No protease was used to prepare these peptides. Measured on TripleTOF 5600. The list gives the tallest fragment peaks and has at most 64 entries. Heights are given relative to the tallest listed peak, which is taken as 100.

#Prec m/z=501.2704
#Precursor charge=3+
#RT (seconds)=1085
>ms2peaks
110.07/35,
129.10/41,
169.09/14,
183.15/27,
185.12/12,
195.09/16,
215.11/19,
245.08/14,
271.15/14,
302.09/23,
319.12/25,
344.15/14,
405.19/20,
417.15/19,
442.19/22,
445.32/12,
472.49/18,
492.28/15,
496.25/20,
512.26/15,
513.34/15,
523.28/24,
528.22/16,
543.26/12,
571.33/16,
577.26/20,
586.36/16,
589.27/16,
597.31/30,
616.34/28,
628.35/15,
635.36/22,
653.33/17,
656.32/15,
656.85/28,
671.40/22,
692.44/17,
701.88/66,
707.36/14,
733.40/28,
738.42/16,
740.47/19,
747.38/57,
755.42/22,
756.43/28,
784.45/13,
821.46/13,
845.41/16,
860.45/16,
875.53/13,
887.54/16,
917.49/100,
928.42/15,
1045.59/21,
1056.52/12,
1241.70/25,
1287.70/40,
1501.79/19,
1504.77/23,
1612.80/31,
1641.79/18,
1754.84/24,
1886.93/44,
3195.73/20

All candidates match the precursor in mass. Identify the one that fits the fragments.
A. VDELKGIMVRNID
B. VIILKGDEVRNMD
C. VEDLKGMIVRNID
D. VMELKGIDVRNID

Option A, VDELKGIMVRNID. The b and y ions that match come to 13 for A, 1 for B, 9 for C and 4 for D.

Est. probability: 90%
Ion assignments: 215.11 -> b2+ | 344.15 -> b3+ | 523.28 -> y9++ | 571.33 -> b10++ | 616.34 -> y5+ | 628.35 -> b11++ | 635.36 -> y11-H2O++ | 701.88 -> y12++ | 738.42 -> b7-NH3+ | 747.38 -> y6+ | 755.42 -> b7+ | 860.45 -> y7+ | 917.49 -> y8+ | 1045.59 -> y9+ | 1287.70 -> y11+